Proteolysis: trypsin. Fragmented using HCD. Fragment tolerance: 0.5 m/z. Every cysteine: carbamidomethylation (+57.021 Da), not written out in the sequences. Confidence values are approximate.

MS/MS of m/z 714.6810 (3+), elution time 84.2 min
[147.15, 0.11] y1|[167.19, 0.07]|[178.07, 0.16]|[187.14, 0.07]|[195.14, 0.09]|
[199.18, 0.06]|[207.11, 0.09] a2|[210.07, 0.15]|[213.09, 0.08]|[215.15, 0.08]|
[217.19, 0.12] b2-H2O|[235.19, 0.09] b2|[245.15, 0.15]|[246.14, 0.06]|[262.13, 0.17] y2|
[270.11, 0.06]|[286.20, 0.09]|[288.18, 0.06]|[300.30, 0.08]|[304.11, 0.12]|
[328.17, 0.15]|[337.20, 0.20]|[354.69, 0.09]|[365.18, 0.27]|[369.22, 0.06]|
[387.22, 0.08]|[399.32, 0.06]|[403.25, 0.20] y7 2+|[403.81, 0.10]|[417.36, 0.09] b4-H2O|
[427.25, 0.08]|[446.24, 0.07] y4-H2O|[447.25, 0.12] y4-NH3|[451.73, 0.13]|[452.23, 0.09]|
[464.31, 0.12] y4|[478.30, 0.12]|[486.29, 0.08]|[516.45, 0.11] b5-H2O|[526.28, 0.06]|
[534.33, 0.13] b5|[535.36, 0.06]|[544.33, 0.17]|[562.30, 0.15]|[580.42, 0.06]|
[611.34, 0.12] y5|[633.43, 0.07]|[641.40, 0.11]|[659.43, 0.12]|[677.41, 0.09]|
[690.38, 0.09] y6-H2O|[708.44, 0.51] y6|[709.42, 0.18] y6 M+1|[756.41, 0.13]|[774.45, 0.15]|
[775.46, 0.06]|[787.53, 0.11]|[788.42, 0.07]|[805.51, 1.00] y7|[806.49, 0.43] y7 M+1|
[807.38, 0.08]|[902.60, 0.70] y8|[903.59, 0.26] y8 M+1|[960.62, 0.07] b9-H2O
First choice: FSSLVVDETYVPPPFSDDK, probability 0.99
Mods: none | Formula: C99H144N20O33 | Calculated mass: 2141.0205 Da | Precursor error: +0.3 ppm | Backbone bonds with an ion: 9 of 18 | Termini: one end was not made by the enzyme | Order not fixed by the main ion series: F1-S2, S3-V5, V6-V11, S16-D17